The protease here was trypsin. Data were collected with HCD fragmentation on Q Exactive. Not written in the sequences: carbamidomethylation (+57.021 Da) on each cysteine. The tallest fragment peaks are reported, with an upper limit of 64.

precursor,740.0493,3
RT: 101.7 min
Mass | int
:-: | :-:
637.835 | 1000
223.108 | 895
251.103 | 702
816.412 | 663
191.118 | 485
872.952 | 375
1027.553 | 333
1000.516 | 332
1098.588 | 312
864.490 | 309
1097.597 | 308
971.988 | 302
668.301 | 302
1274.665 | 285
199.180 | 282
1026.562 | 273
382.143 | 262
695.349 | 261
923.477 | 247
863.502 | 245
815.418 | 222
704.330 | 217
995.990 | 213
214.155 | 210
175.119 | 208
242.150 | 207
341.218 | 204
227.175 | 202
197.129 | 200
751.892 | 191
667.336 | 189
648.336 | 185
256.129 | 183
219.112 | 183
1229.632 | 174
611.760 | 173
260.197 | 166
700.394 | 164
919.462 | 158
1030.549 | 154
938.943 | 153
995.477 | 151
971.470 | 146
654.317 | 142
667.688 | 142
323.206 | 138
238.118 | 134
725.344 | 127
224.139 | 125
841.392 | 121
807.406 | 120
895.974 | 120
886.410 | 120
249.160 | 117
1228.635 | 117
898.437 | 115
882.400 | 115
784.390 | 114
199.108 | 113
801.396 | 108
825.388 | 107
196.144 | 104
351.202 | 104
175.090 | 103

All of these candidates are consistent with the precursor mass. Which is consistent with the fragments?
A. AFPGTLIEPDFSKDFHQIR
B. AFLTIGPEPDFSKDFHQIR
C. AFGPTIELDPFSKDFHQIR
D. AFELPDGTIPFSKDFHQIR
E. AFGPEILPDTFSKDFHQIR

AFGPTIELDPFSKDFHQIR, labeled C.

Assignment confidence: very strong
Interpreted peaks: 175.119 (y1), 191.118 (a2), 219.112 (b2), 238.118 (internal GPT-18), 256.129 (internal GPT), 637.835 (y10^2+), 648.336 (y16^3+), 695.349 (y11^2+), 700.394 (y5), 751.892 (y12^2+), 807.406 (y13-18^2+), 815.418 (y6), 816.412 (y13^2+), 872.952 (y14^2+), 923.477 (y15^2+), 1000.516 (y17^2+), 1030.549 (y8), 1274.665 (y10)